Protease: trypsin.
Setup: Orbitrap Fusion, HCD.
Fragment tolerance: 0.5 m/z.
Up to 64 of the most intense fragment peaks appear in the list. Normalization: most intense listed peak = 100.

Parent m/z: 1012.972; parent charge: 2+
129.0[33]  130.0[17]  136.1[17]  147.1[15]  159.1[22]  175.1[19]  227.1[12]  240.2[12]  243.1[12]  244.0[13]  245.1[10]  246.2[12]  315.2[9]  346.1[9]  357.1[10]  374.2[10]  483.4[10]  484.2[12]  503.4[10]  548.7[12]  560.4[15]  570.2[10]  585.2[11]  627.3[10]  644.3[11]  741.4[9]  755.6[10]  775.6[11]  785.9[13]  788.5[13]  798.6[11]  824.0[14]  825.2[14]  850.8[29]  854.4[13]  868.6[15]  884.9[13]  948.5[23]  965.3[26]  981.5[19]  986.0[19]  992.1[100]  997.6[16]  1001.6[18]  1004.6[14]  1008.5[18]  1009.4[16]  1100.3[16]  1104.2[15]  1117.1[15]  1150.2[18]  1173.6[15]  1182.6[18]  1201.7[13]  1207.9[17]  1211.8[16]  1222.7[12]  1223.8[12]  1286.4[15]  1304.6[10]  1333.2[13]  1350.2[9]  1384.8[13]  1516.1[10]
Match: EDEDALEQARRAHEEAR (confident)
Molecular formula: C80H129N29O33
Theoretical neutral mass: 2023.9308 Da
Explained intensity: 12%
Bonds covered: 8 of 16
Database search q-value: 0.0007
Neutral mass: 2023.929 Da
Annotated peaks:
mz,ion
175.1,y1+
246.2,y2+
868.6,y7+
548.7,y9++
374.2,b3+
560.4,b5+
1001.6,b9+
1384.8,b12+
227.1,b2-H2O+